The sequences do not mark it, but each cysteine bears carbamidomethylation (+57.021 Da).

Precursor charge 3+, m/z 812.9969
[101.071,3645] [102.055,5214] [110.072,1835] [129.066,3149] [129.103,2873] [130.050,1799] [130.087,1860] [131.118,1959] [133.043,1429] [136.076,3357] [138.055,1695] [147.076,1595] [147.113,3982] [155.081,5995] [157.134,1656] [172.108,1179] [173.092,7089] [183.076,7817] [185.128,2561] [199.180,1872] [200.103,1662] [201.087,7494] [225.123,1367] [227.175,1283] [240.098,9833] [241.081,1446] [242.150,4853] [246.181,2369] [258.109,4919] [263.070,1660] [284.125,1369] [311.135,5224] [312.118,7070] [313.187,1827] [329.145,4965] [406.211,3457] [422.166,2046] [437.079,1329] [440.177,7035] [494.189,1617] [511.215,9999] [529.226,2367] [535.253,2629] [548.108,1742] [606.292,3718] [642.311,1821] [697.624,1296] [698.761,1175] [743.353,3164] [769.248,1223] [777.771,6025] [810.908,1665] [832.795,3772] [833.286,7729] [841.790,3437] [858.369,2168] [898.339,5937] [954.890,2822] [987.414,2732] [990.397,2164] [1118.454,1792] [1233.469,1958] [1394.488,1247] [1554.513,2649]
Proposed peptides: {"EAEQALLQ(deam)CCDMEDHAECVK": "uncertain"}
Neutral mass: 2435.969 Da
Peak identities: y(1) = 147.113, y(2) = 246.181, y(3) = 406.211, y(4) = 535.253, y(5) = 606.292, y(6) = 743.353, y(7) = 858.369, y(8) = 987.414, y(9) = 1118.454, y(10) = 1233.469, y(13) 2+ = 841.790, y(14) 2+ = 898.339, y(15) 2+ = 954.890, y(16) 2+ = 990.397, b(2) = 201.087, b(5) = 529.226, b(6) = 642.311, y(1)-H2O = 129.103, y(1)-NH3 = 130.087, y(13)-H2O 2+ = 832.795, y(13)-NH3 2+ = 833.286, b(2)-H2O = 183.076, b(3)-H2O = 312.118, b(4)-H2O = 440.177, b(5)-H2O = 511.215, a(1) = 102.055, a(2) = 173.092, internal AL-CO = 157.134, internal QA-CO = 172.108, internal AL = 185.128, internal LL-CO = 199.180, internal QA = 200.103, internal LL = 227.175, internal EQ-H2O = 240.098, internal EQ = 258.109, internal AEQ-H2O = 311.135, internal QAL = 313.187, internal AEQ = 329.145, Imm-Q = 101.071, Imm-H = 110.072, Imm-C(cam) = 133.043

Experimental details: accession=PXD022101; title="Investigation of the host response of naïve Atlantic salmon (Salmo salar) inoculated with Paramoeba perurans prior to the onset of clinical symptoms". Taxon: Salmo salar. The sample: material: blood serum. Digestion: trypsin. Instrument used: Q Exactive. Fragmentation used: HCD.